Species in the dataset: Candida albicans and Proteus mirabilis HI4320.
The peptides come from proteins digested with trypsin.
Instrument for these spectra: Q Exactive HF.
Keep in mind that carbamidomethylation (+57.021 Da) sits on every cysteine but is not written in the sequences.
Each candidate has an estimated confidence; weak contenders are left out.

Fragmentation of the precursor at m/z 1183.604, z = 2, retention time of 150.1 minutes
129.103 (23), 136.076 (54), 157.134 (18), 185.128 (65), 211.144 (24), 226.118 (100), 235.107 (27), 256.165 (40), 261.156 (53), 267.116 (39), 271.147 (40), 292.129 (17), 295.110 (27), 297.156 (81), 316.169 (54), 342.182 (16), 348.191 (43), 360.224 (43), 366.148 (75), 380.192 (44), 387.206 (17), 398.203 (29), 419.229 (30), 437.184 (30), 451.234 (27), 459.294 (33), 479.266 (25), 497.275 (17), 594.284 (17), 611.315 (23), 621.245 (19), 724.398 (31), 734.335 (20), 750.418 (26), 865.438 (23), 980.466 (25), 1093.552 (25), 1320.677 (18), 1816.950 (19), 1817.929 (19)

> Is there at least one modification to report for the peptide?
None to report.

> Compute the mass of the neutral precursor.
It comes to 2365.193 Da, via (m/z − 1.00728) × 2.

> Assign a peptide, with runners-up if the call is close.
LAMYAPQATVNIIDDYQVVNK (98%)

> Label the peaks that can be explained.
129.103 y1-H2O+ | 136.076 immonium Y | 157.134 a2+ | 185.128 b2+ | 261.156 y2+ | 297.156 int. APQ | 316.169 b3+ | 360.224 y3+ | 366.148 int. AMY | 398.203 int. PQAT | 437.184 int. AMYA | 459.294 y4+ | 497.275 int. PQATV | 611.315 int. PQATVN | 750.418 y6+ | 865.438 y7+ | 980.466 y8+ | 1093.552 y9+ | 1320.677 y11+ | 1816.950 y16+

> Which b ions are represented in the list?
b2 and b3.

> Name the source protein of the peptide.
Aspartate carbamoyltransferase regulatory chain (pyrI, B4F2M1, Proteus mirabilis), residues 74 to 94.

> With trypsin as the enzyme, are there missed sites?
Zero missed sites.

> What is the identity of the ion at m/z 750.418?
The peak at m/z 750.418 comes from y6+, that is, the last 6 residues (YQVVNK), charge 1+.